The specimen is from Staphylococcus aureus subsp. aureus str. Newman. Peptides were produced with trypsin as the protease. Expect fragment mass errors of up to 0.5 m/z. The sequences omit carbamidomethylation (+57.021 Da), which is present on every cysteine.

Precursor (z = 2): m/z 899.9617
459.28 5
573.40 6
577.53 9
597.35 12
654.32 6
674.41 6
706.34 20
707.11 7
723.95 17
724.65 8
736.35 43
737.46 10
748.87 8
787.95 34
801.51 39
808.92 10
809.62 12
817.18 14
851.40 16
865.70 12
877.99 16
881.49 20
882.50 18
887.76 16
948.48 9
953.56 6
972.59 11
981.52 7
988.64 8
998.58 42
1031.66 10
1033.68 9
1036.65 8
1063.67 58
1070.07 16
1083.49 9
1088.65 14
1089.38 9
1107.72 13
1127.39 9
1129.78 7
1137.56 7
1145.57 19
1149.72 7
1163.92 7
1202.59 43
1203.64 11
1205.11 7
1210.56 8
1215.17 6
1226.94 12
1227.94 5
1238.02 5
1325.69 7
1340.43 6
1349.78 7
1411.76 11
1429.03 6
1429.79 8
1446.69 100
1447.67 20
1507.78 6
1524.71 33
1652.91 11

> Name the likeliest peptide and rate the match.
[-17.0265]-QLKPFGFFDYNALQK - 99%

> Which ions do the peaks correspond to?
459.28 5 y4
573.40 6 y5
577.53 9 ?
597.35 12 b5
654.32 6 b6
674.41 6 ?
706.34 20 b12^2+
707.11 7 ?
723.95 17 y12^2+
724.65 8 ?
736.35 43 y6
737.46 10 y6 13C
748.87 8 ?
787.95 34 y13^2+
801.51 39 b7
808.92 10 ?
809.62 12 ?
817.18 14 ?
851.40 16 y7
865.70 12 ?
877.99 16 ?
881.49 20 ?
882.50 18 ?
887.76 16 ?
948.48 9 b8
953.56 6 ?
972.59 11 ?
981.52 7 y8-NH3
988.64 8 ?
998.58 42 y8
1031.66 10 ?
1033.68 9 ?
1036.65 8 ?
1063.67 58 b9
1070.07 16 ?
1083.49 9 ?
1088.65 14 ?
1089.38 9 ?
1107.72 13 ?
1127.39 9 ?
1129.78 7 ?
1137.56 7 ?
1145.57 19 y9
1149.72 7 ?
1163.92 7 ?
1202.59 43 y10
1203.64 11 y10 13C
1205.11 7 ?
1210.56 8 ?
1215.17 6 ?
1226.94 12 ?
1227.94 5 ?
1238.02 5 ?
1325.69 7 ?
1340.43 6 ?
1349.78 7 y11
1411.76 11 b12
1429.03 6 ?
1429.79 8 ?
1446.69 100 y12
1447.67 20 y12 13C
1507.78 6 b13-NH3
1524.71 33 b13
1652.91 11 b14